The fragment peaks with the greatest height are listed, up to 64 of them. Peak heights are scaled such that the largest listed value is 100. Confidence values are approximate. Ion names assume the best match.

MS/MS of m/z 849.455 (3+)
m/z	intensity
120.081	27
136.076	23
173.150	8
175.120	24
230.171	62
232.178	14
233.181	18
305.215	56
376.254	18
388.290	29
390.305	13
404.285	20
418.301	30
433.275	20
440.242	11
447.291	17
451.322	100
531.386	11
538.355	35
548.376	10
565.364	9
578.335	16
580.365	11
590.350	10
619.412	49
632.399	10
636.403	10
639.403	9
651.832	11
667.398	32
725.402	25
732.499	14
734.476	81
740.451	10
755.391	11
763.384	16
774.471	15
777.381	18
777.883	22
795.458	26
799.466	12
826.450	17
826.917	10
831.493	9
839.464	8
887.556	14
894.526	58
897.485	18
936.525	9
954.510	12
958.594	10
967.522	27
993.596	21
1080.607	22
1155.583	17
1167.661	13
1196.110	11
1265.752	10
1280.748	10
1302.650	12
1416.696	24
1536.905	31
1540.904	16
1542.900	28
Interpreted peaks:
451.322  y1+
580.365  y2+
667.398  y3+
795.458  y4+
894.526  y5+
993.596  y6+
376.254  b1+
447.291  b2+
578.335  b3+
725.402  b4+
826.450  b5+
897.485  b6+
954.510  b7+
1155.583  b9+
1302.650  b10+
1416.696  b11+
777.381  b12++
826.917  b13++
120.081  immonium F
305.215  whole tag
777.883  b12++ M+1
First choice: [TMTpro]-AAMFTAGSNFNHVVQSEK[TMTpro] (99%)
Modifications: a TMTpro tag on the N-terminus and a TMTpro tag on K18
Elemental formula: C100[13C]14H178N26[15N]4O33S
Calculated mass: 2545.3244 Da
Intensity explained: 41%
Backbone bonds with an ion: 16 of 17
Source protein: Protein-S-isoprenylcysteine O-methyltransferase (Icmt, Q9EQK7)
Precursor neutral mass: 2545.343 Da
Stretches of unproven order: S8-N9

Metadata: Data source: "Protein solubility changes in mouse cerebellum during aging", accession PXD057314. Sample species: Mus musculus. Sample details: run type: fraction series; material: cerebellum; fraction: 20. The protein sample was treated with trypsin for digestion. For these measurements the instrument was Orbitrap Exploris 480 and fragmentation was done by HCD.